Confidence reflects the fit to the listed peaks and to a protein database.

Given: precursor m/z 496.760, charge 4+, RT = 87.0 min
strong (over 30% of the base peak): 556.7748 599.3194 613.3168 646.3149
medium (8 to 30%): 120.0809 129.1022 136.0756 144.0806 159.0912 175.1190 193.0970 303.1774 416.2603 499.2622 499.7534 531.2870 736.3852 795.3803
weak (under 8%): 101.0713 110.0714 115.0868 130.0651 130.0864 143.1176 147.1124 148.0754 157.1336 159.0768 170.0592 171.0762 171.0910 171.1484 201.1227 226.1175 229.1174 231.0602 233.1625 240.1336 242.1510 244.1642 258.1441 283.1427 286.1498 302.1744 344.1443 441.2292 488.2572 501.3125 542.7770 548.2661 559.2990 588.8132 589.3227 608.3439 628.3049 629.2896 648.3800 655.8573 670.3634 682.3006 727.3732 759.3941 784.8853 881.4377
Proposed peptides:
1. (+57.02)-ARVDVERDNLIDDLQR (45%)
2. ARVD(+57.02)VERDNLIDDLQR (25%)
3. another sequence or form (30%)
The site of the modification is ambiguous.
Precursor neutral mass: 1983.011 Da
Peak annotations, taking the likeliest candidate: y1+ at 175.1190; y2+ at 303.1774; y3+ at 416.2603; y4+ at 531.2870; y5+ at 646.3149; y6+ at 759.3941; b4+ at 499.2622; b6+ at 727.3732; b8++ at 499.7534; b9++ at 556.7748; b10++ at 613.3168; b13++ at 784.8853; y2-NH3+ at 286.1498; y5-H2O+ at 628.3049; y5-NH3+ at 629.2896; b9-NH3++ at 548.2661; a1+ at 101.0713; int. VE-CO at 201.1227; int. VE at 229.1174; int. DD at 231.0602; int. LQ at 242.1510; int. DVE at 344.1443

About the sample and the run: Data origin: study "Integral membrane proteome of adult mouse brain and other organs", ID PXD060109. The sample originates from Mus musculus. Digestion protease: trypsin.